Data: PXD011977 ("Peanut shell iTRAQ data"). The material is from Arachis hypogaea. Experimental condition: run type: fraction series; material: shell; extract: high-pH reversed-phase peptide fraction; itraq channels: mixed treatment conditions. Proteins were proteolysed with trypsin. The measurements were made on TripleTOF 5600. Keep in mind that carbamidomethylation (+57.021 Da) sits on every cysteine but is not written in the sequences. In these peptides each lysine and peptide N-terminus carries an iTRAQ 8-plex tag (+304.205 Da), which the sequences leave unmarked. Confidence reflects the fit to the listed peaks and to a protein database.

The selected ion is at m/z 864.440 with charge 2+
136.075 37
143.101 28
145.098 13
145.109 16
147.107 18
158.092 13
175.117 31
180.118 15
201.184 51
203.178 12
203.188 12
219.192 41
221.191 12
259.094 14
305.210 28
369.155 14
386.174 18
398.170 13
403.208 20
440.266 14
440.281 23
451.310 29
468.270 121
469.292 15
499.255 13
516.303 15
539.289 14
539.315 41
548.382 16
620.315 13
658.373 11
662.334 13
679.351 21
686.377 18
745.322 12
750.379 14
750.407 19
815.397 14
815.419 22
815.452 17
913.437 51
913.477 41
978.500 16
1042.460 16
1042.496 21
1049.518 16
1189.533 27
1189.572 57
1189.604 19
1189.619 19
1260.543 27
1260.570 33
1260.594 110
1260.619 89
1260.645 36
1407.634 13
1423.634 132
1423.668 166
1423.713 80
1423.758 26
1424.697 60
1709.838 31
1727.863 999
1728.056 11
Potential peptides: {"YAFEYAYLNNR": 0.99}
Chemical formula: C74[13C]7H114N19[15N]O22; Calculated monoisotopic mass: 1726.8622 Da; Cleavages seen: 8 of 10; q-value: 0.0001; Observed mass: 1726.865 Da; Order taken from the database: Y7-L8
Labelled peaks:
175.117  y1
403.208  y3
679.351  y5
750.379  y6
913.437  y7
1042.496  y8
1189.572  y9
1260.594  y10
468.270  b1
539.315  b2
686.377  b3
815.419  b4
978.500  b5
1049.518  b6
158.092  y1-NH3
386.174  y3-NH3
499.255  y4-NH3
662.334  y5-NH3
440.281  a1
658.373  a3
1727.863  p
398.170  int(YAY)
136.075  imm Y
305.210  cleaved tag